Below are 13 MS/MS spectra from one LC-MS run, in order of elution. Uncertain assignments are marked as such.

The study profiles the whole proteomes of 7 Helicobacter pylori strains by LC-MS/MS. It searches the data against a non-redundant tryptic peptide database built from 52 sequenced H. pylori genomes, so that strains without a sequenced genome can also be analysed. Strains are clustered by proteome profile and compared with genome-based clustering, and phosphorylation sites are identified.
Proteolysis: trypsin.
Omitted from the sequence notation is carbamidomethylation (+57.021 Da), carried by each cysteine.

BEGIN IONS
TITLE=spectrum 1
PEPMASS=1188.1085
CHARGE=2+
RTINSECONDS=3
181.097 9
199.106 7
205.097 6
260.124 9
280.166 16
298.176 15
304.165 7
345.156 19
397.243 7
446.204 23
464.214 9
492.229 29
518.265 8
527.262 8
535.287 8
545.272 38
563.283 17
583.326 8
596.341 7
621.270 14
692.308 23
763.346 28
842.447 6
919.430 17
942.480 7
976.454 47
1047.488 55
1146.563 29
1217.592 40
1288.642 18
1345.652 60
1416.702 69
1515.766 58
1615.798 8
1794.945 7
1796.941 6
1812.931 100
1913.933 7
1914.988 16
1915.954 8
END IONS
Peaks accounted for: 492.229 is y4+, 621.270 is y5+ +E, 692.308 is y6+ +A, 763.346 is y7+ +A, 919.430 is y9+ +GV, 976.454 is y10+ +G, 1047.488 is y11+ +A, 1146.563 is y12+ +V, 1217.592 is y13+ +A, 1288.642 is y14+ +A, 1345.652 is y15+ +G, 1416.702 is y16+ +A, 1515.766 is y17+ +V, 1812.931 is y20+ +PTV, 205.097 is b2+ +FG, 304.165 is b3+ +V, 563.283 is b6+ +SAT, 1794.945 is y20-H2O+, 545.272 is b6-H2O+, 842.447 is b9-H2O+, 535.287 is a6+, 181.097 is int. TP-H2O, 199.106 is int. TP, 260.124 is int. SAT, 280.166 is int. PTV-H2O, 298.176 is int. PTV, 397.243 is int. PTVV
Candidates, best first:
1. FGVSATPTVVAGAAVAGGVAAESEEK [fairly confident]
Precursor mass error: +0.3 ppm | Cleavages seen: 16 of 25 | Protein match: Large ribosomal subunit protein bL12 (rplL, A0A0B2E679) | Neutral mass: 2374.202 Da

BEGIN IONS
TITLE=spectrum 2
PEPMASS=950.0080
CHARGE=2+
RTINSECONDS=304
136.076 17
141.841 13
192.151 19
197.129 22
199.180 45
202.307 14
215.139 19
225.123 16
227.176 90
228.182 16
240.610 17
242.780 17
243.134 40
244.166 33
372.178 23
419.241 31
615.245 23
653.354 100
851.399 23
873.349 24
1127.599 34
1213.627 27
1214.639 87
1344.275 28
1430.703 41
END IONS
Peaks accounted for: 419.241 is y3+ +PFR, 653.354 is y5+ +PH, 1127.599 is y9+, 1214.639 is y10+ +S, 1430.703 is y12+ +TD, 227.176 is b2+ +LL, 199.180 is a2+, 197.129 is int. LT-H2O, 215.139 is int. LT, 225.123 is int. LE-H2O, 243.134 is int. LE, 136.076 is Imm-Y, 228.182 is b2+ iso1
Candidates, best first:
1. LLLETDSPYLTPHPFR [fairly confident]
Precursor mass error: +4.0 ppm | Cleavages seen: 6 of 15 | Neutral mass: 1898.001 Da

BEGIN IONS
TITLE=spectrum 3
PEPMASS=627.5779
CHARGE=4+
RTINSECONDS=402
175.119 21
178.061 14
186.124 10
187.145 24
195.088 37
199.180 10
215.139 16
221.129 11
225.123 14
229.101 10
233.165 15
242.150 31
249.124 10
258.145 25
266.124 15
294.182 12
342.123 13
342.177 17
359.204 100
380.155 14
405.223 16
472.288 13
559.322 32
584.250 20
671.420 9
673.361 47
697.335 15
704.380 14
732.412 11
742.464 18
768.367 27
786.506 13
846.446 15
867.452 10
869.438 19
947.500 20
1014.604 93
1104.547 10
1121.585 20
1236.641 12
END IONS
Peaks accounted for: 175.119 is y1+ +R, 359.204 is y3+ +PS, 472.288 is y4+ +L, 559.322 is y5+ +S, 673.361 is y6+ +N, 1121.585 is y9+ +WYV, 342.123 is b3+ +M(+15.99)GH, 584.250 is b5+ +IE, 697.335 is b6+ +L, 768.367 is b7+ +A, 342.177 is y3-NH3+, 1104.547 is y9-NH3+, 704.380 is b7-CH4SO+, 195.088 is int. GH, 405.223 is int. PVAH
Candidates, best first:
1. M(+15.99)GHIELATPVAHIWYVNSLPSR [confident]
Precursor mass error: +1.4 ppm | Cleavages seen: 10 of 21 | Protein match: Bifunctional DNA-directed RNA polymerase subunit beta-beta' (rpoBC, O25806) | Neutral mass: 2506.282 Da

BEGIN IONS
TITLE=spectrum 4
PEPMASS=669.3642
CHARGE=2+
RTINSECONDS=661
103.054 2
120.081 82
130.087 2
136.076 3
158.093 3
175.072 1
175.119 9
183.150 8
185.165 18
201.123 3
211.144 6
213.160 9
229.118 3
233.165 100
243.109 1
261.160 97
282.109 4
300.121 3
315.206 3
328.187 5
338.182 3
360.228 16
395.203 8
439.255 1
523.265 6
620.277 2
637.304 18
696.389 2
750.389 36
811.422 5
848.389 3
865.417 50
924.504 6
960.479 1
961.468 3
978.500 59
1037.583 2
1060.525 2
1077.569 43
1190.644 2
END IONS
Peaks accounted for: 175.119 is y1+ +R, 338.182 is y2+ +Y, 395.203 is y3+ +G, 523.265 is y4+ +Q, 637.304 is y5+ +N, 750.389 is y6+ +L, 865.417 is y7+ +D, 978.500 is y8+ +L, 1077.569 is y9+ +V, 1190.644 is y10+ +L, 261.160 is b2+ +FL, 360.228 is b3+ +V, 158.093 is y1-NH3+, 620.277 is y5-NH3+, 848.389 is y7-NH3+, 961.468 is y8-NH3+, 233.165 is a2+, 185.165 is int. LV-CO, 201.123 is int. LD-CO, 213.160 is int. LV, 229.118 is int. LD, 243.109 is int. NQ, 328.187 is int. VLD, 120.081 is Imm-F, 136.076 is Imm-Y
Candidates, best first:
1. FLVLDLNQGYR [confident]
Precursor mass error: -0.1 ppm | Cleavages seen: 10 of 10 | Neutral mass: 1336.714 Da

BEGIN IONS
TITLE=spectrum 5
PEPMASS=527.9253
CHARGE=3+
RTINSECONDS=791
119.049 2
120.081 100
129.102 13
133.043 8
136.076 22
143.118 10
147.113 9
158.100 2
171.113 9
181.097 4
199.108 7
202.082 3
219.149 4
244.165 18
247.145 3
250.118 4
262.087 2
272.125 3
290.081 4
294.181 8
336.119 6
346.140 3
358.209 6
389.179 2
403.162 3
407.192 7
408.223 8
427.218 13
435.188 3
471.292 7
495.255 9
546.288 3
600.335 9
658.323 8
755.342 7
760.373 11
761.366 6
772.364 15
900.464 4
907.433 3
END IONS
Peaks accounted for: 147.113 is y1+ +K, 244.165 is y2+ +P, 358.209 is y3+ +N, 471.292 is y4+ +I, 600.335 is y5+ +E, 907.433 is y7+ +FC, 199.108 is b2+ +PT, 427.218 is b4+ +ID, 129.102 is y1-H2O+, 181.097 is b2-H2O+, 294.181 is b3-H2O+, 171.113 is a2+, 262.087 is int. CE-CO, 290.081 is int. CE, 403.162 is int. CEI, 120.081 is Imm-F, 133.043 is Imm-C(cam)
Candidates, best first:
1. PTIDFTFCEINPK [confident]
Precursor mass error: -0.3 ppm | Cleavages seen: 8 of 12 | Protein match: Serine/threonine-protein kinase CtkA (ctkA, Q9ZKJ5) | Neutral mass: 1580.754 Da
Likely interfering peptide: YDGVMFVNYSNFK (3+), giving 336.119 is b3+, 408.223 is y3+, 435.188 is b4+, 495.255 is y4+, 658.323 is y5+, 772.364 is y6+

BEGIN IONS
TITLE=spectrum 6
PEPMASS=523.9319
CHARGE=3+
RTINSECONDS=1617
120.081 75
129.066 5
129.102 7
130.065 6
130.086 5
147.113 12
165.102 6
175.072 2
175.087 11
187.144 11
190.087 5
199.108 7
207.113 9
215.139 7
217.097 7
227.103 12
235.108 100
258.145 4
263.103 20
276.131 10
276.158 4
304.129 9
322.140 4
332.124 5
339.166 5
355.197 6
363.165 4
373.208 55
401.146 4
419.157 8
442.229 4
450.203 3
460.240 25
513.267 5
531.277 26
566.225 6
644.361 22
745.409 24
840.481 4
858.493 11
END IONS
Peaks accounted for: 147.113 is y1+ +K, 276.158 is y2+ +E, 373.208 is y3+ +P, 460.240 is y4+ +S, 531.277 is y5+ +A, 644.361 is y6+ +L, 745.409 is y7+ +T, 858.493 is y8+ +L, 263.103 is b2+ +DF, 129.102 is y1-H2O+, 130.086 is y1-NH3+, 258.145 is y2-H2O+, 355.197 is y3-H2O+, 442.229 is y4-H2O+, 513.267 is y5-H2O+, 840.481 is y8-H2O+, 332.124 is b3-H2O+, 419.157 is b4-H2O+, 566.225 is b5-H2O+, 235.108 is a2+, 322.140 is a3+, 175.072 is int. SS, 187.144 is int. LT-CO, 199.108 is int. PE-CO, 215.139 is int. LT, 227.103 is int. PE, 276.131 is int. FQ, 363.165 is int. SFQ, 450.203 is int. SSFQ, 120.081 is Imm-F
Candidates, best first:
1. DFSSFQLTLASPEK [confident]
Precursor mass error: +1.0 ppm | Cleavages seen: 9 of 13 | Protein match: Bifunctional DNA-directed RNA polymerase subunit beta-beta' (rpoBC, O25806) | Neutral mass: 1568.774 Da

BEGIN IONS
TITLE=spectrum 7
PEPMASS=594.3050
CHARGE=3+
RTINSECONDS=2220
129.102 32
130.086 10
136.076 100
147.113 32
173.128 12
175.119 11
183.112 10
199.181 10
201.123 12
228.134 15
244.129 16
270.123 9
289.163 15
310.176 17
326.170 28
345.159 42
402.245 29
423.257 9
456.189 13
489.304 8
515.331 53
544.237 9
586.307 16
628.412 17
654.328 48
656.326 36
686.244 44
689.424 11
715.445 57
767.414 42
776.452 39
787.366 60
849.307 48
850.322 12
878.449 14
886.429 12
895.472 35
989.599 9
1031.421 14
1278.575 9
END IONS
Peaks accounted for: 147.113 is y1+ +K, 310.176 is y2+ +Y, 423.257 is y3+ +L, 654.328 is y5+ +CA, 767.414 is y6+ +L, 895.472 is y7+ +Q, 244.129 is b2+ +KD, 656.326 is b6+, 787.366 is b7+ +M, 886.429 is b8+ +V, 129.102 is y1-H2O+, 130.086 is y1-NH3+, 878.449 is y7-NH3+, 228.134 is int. VQ, 326.170 is int. DPL, 345.159 is int. LCA, 544.237 is int. PLDSM, 136.076 is Imm-Y
Candidates, best first:
1. KDPLDSMVQLCALYK [confident]
Precursor mass error: +1.8 ppm | Cleavages seen: 9 of 14 | Protein match: Hydroxyethylthiazole kinase (thiM, A0ABD4B4W5) | Neutral mass: 1779.893 Da

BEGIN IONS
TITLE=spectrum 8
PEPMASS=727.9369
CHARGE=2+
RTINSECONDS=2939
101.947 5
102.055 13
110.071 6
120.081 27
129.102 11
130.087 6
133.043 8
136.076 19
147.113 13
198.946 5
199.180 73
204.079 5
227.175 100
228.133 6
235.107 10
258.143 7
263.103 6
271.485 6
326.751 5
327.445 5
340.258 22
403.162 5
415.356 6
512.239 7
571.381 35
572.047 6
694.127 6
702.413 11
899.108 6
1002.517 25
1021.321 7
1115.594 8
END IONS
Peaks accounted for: 147.113 is y1+ +K, 571.381 is y5+, 702.413 is y6+ +M, 1002.517 is y9+ +NAD, 1115.594 is y10+ +L, 227.175 is b2+ +IL, 340.258 is b3+ +I, 129.102 is y1-H2O+, 130.087 is y1-NH3+, 199.180 is a2+, 228.133 is int. LN
Candidates, best first:
1. ILILNADMPLITK [confident]
Precursor mass error: +1.0 ppm | Cleavages seen: 6 of 12 | Protein match: Bifunctional protein GlmU (glmU, A0ABD6HST3) | Neutral mass: 1453.859 Da

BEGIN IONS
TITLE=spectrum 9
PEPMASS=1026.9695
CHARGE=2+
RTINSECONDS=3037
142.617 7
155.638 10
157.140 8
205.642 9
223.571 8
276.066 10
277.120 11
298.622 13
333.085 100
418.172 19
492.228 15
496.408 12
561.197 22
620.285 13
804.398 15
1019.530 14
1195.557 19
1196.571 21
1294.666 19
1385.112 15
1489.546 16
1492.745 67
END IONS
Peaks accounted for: 492.228 is y4+, 620.285 is y5+ +Q, 804.398 is y7+ +IA, 1195.557 is y10+ +VEY, 1294.666 is y11+ +V, 1492.745 is y13+ +PT, 333.085 is b3+ +CGD, 561.197 is b5+ +ID, 1196.571 is y10+ iso1
Candidates, best first:
1. CGDIDPTVVEYIAQCANK [fairly confident]
Precursor mass error: -2.3 ppm | Cleavages seen: 7 of 17 | Protein match: Acetate kinase (ackA, Q9ZKU5) | Neutral mass: 2051.924 Da

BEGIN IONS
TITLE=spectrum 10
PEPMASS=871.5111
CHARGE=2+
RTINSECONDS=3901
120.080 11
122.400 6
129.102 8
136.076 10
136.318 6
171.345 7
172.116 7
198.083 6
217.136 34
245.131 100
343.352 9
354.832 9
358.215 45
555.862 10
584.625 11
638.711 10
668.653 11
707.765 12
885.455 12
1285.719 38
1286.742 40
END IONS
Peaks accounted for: 1285.719 is y12+, 245.131 is b2+ +MI, 358.215 is b3+ +I, 129.102 is y1-H2O+, 217.136 is a2+, 1286.742 is y12+ iso1
Candidates, best first:
1. MIIVPESASISQILIK [tentative]
Neutral mass: 1741.008 Da

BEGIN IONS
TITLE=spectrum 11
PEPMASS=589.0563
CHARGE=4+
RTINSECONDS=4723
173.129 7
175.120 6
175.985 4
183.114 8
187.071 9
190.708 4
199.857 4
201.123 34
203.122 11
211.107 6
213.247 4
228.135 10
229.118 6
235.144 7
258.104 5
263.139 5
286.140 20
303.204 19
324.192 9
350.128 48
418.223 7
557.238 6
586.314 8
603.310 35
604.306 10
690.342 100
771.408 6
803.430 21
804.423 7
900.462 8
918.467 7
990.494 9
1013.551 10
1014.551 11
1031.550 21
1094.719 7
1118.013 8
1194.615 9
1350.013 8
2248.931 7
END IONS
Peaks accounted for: 303.204 is y3+ +GVK, 418.223 is y4+ +D, 603.310 is y6+ +GQ, 803.430 is y8+ +LS, 229.118 is b2+ +EV, 918.467 is b8+, 1031.550 is b9+ +L, 1194.615 is b10+ +Y, 211.107 is b2-H2O+, 324.192 is b3-H2O+, 900.462 is b8-H2O+, 1013.551 is b9-H2O+, 201.123 is a2+, 187.071 is int. AD, 228.135 is int. LN, 235.144 is int. YV-CO, 258.104 is int. ADA, 263.139 is int. YV, 286.140 is int. VAD, 604.306 is y6+ iso1, 804.423 is y8+ iso1, 1014.551 is b9-H2O+ iso1
Candidates, best first:
1. EVLNPHEVLYVADALSGQDGVK [fairly confident]
Precursor mass error: -0.0 ppm | Cleavages seen: 8 of 21 | Protein match: Signal recognition particle protein (ffh, Q9ZK62) | Neutral mass: 2352.196 Da

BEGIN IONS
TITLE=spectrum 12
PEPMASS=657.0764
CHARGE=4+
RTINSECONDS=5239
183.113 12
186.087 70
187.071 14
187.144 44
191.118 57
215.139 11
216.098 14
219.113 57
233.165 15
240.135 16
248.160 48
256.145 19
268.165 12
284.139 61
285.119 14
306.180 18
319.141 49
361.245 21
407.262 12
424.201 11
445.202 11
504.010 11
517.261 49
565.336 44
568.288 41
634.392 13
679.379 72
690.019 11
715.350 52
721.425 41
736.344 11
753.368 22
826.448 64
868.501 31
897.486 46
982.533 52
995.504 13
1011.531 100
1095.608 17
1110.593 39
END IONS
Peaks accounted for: 248.160 is y2+ +TK, 361.245 is y3+ +I, 565.336 is y5+ +GF, 679.379 is y6+ +N, 826.448 is y7+ +F, 897.486 is y8+ +A, 1011.531 is y9+ +N, 1110.593 is y10+ +V, 186.087 is b2+ +AN, 753.368 is b7+, 736.344 is b7-NH3+, 187.144 is int. IT-CO, 191.118 is int. FA-CO, 215.139 is int. IT, 216.098 is int. SQ, 219.113 is int. FA, 256.145 is int. PW-CO, 284.139 is int. PW, 319.141 is int. GNF, 568.288 is int. PWLGN, 715.350 is int. PWLGNF
Candidates, best first:
1. ANPWLGNFAAGNSSQVNAFNGFITK [fairly confident]
Precursor mass error: -0.3 ppm | Cleavages seen: 10 of 24 | Neutral mass: 2624.276 Da

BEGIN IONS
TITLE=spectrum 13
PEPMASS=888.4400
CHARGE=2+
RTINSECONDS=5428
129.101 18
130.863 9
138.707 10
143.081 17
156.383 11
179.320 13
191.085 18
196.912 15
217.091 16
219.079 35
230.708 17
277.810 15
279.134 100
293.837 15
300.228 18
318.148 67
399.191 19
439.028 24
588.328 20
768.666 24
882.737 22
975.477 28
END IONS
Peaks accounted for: 588.328 is y5+, 975.477 is y8+ +EEE, 219.079 is b2+ +SM, 318.148 is b3+ +V, 129.101 is y1-H2O+, 191.085 is a2+
Candidates, best first:
1. SMVLEQLEEELEAQK [fairly confident]
Precursor mass error: -0.2 ppm | Cleavages seen: 4 of 14 | Protein match: Ribonuclease Y (rny, A0AAE7PN04) | Neutral mass: 1774.865 Da